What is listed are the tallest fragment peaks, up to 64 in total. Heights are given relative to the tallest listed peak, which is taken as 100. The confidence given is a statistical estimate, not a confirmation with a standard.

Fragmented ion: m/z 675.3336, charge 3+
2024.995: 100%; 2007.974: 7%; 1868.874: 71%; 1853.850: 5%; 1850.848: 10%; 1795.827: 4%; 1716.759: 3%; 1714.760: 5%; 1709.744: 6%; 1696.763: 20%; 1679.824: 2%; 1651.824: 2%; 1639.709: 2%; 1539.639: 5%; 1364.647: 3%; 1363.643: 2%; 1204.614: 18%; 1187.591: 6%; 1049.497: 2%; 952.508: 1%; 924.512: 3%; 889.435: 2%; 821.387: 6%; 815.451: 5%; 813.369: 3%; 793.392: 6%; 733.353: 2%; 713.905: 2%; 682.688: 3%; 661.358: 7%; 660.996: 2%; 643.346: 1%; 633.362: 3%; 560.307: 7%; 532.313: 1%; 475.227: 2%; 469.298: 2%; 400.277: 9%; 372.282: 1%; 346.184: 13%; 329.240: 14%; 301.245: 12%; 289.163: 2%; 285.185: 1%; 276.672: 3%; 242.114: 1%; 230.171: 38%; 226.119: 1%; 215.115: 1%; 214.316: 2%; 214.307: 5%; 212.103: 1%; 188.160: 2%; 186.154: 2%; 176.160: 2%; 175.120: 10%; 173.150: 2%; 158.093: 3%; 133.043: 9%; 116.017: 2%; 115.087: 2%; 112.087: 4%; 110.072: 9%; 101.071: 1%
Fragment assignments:
ion	m/z
y1	175.12
y3	289.16
y4	346.18
y5	475.23
y10	1363.64
b1	329.24
b2	400.28
b3	560.31
b4	661.36
b5	821.39
y1-NH3	158.09
y2-NH3	215.12
b4-H2O	643.35
a1	301.25
a2	372.28
a3	532.31
a4	633.36
a5	793.39
R-NH3 immonium	112.09
C(cam) immonium	133.04
tag ion	230.17
y10 M+1	1364.65
Best match: [+229.1629]-VAC[+57.0215]TC[+57.0215]PNC[+57.0215]K[+229.1629]EGGGR (0.99)
PTMs: a TMT 6/10/11-plex tag on the N-terminus, carbamidomethylation on C3, carbamidomethylation on C5, carbamidomethylation on C8 and a TMT 6/10/11-plex tag on K9 | Chemical formula: C75[13C]8H140N24[15N]2O26S3 | Theoretical neutral mass: 2022.9803 Da | Precursor error: -0.7 ppm | Protein: Transcription factor Sp3 (SP3, Q02447)

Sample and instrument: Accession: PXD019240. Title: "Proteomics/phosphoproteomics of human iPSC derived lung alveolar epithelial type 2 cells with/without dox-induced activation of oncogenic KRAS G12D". The material is from Homo sapiens. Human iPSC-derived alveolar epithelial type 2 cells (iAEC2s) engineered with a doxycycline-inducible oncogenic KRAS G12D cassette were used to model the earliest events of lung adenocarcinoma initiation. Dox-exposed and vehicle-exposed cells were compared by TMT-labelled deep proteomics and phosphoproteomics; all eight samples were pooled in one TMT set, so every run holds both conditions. Sample conditions: strain: iPSC line with NKX2-1 GFP and SFTPC tdTomato reporters; material: iPSC-derived alveolar epithelial type 2 cells; genotype: doxycycline-inducible KRAS G12D in AAVS1; extract: whole proteome; tmt mix: doxycycline vs vehicle. Peptides were produced with trypsin as the protease. These spectra were measured on Q Exactive HF-X. Where isotope peaks gave a fragment's charge, it was converted to its singly charged m/z.